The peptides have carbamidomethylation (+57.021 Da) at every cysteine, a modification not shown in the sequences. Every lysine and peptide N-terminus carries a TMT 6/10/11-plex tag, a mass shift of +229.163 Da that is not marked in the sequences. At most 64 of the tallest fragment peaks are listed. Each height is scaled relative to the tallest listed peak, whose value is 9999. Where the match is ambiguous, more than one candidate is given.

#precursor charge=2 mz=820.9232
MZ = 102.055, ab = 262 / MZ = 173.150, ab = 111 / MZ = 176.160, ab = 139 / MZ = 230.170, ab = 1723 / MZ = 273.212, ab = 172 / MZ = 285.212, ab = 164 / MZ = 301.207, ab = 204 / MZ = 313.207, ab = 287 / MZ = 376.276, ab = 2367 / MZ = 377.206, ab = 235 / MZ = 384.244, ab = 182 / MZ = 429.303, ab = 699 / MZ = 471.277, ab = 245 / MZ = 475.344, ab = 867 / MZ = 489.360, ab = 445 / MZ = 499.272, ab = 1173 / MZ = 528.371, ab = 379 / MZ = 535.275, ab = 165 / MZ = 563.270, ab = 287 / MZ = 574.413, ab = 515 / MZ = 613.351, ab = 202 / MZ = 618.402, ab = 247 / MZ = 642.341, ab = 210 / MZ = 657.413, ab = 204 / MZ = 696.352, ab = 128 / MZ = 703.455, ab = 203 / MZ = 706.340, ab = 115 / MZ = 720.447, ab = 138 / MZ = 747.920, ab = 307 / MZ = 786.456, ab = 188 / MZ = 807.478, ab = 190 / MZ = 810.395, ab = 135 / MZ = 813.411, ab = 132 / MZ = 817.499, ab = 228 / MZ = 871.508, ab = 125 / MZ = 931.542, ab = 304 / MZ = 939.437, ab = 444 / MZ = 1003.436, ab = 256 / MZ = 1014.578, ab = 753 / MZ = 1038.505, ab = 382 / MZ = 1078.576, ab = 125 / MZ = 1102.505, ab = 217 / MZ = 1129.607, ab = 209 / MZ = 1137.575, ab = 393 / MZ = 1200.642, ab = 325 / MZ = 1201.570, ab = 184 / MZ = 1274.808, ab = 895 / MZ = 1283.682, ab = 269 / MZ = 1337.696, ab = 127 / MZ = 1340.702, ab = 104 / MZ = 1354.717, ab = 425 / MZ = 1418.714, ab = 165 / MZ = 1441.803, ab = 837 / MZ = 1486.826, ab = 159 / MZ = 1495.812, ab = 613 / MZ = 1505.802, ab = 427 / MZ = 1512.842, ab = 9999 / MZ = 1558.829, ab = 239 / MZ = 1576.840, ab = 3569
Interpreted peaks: y1 +K (376.276); y2 +V (475.344); y3 +V (574.413); y4 +E (703.455); y5 +N (817.499); y6 +N (931.542); y7 +M[Oxidation] (1078.576); b1 +M[Oxidation] (377.206); b3 +AD (563.270); y7-CH4SO (1014.578); y8-CH4SO (1129.607); y9-CH4SO (1200.642); b2-CH4SO (384.244); b3-CH4SO (499.272); b7-CH4SO (1003.436); b8-CH4SO (1102.505); b9-CH4SO (1201.570); a3 (535.275); Imm-E (102.055); cleaved tag (230.170)
Potential peptides:
1) M[Oxidation]ADM[Oxidation]NNEVVK (confidence 0.99)
Modified residues: oxidation on M1 and oxidation on M4 | Molecular formula: C62[13C]8H119N15[15N]2O23S2 | Calculated monoisotopic mass: 1639.8315 Da | Error: +0.2 ppm | Cleavages seen: 8 of 9 | Source protein: Cell cycle protein GpsB (gpsB, Q99U42) | Organism: Staphylococcus aureus | Order not shown by the fragments: A2-D3

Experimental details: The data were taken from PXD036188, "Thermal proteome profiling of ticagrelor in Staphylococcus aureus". The sample was sourced from Staphylococcus aureus. Cleavage enzyme: trypsin. Data were collected on Q Exactive.